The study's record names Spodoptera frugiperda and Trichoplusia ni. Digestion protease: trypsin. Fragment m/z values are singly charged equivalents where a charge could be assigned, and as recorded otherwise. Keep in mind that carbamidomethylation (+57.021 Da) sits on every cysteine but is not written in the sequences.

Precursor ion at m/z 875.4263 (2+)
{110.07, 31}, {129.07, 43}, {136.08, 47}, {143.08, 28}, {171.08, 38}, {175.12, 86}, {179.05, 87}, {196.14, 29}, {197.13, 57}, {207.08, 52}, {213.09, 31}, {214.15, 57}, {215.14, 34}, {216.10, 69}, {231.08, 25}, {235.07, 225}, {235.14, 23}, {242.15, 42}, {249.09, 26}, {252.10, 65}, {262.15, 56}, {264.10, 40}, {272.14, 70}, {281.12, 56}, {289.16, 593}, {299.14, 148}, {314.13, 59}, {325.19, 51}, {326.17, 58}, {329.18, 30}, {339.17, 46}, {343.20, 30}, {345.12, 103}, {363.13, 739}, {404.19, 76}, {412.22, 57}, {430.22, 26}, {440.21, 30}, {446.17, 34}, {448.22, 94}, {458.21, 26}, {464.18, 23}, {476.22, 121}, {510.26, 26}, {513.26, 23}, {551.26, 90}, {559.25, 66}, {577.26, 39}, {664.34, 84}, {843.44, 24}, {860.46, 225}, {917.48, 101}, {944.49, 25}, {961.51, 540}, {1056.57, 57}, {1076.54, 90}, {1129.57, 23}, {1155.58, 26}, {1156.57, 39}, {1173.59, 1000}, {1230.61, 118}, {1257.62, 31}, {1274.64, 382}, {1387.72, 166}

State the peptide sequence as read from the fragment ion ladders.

The neutral mass of the precursor (m/z 875.4263, 2+) is 1748.838 Da.

y ions, from the C-terminus, starting at water plus a proton (19.018):
y1 175.12: +156.10 = R
y2 289.16: +114.04 = N
y3 404.19: +115.03 = D
y4 551.26: +147.07 = F
y5 664.34: +113.08 = L/I
y7 860.46: +196.12 = a gap consistent with P + V
y8 961.51: +101.05 = T
y9 1076.54: +115.03 = D
y10 1173.59: +97.05 = P
y11 1274.64: +101.05 = T
y12 1387.72: +113.08 = L/I
Beyond the last y ion, up to the whole peptide (MH+): 362.13 = an unassigned stretch

In the b series, reading runs from the N-terminus and begins at a proton (1.007):
b2 235.07: +234.06 = a gap consistent with M(+15.99) + S
b3 363.13: +128.06 = Q
b4 476.22: +113.09 = L/I
b5 577.26: +101.04 = T

The steps fix <234.06>QLTPDT<196.12>LFDNR, where a mass stands for residues that they leave open. L stands for leucine or isoleucine, which have the same mass.

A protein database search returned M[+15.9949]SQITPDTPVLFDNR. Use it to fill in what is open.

Gap 234.06 -> M[+15.9949]S (234.067)
Gap 196.12 -> PV (196.121)
Peptide mass: 1748.840 Da (calculated).

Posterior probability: 99%
Fragment annotation: 171.08 b2-CH4SO | 175.12 y1 | 197.13 int(PV) | 207.08 a2 | 213.09 int(PD) | 214.15 int(QI-CO) | 215.14 int(IT) | 216.10 int(SQ) | 235.07 b2 | 242.15 int(QI) | 272.14 y2-NH3 | 289.16 y2 | 299.14 b3-CH4SO | 314.13 int(TPD) | 325.19 int(QIT-H2O) | 329.18 int(SQI) | 343.20 int(QIT) | 345.12 b3-H2O | 363.13 b3 | 404.19 y3 | 412.22 b4-CH4SO | 448.22 a4 | 458.21 b4-H2O | 476.22 b4 | 510.26 int(PDTPV) | 513.26 b5-CH4SO | 551.26 y4 | 559.25 b5-H2O | 577.26 b5 | 664.34 y5 | 843.44 y7-NH3 | 860.46 y7 | 944.49 y8-NH3 | 961.51 y8 | 1076.54 y9 | 1155.58 y10-H2O | 1156.57 y10-NH3 | 1173.59 y10 | 1257.62 y11-NH3 | 1274.64 y11 | 1387.72 y12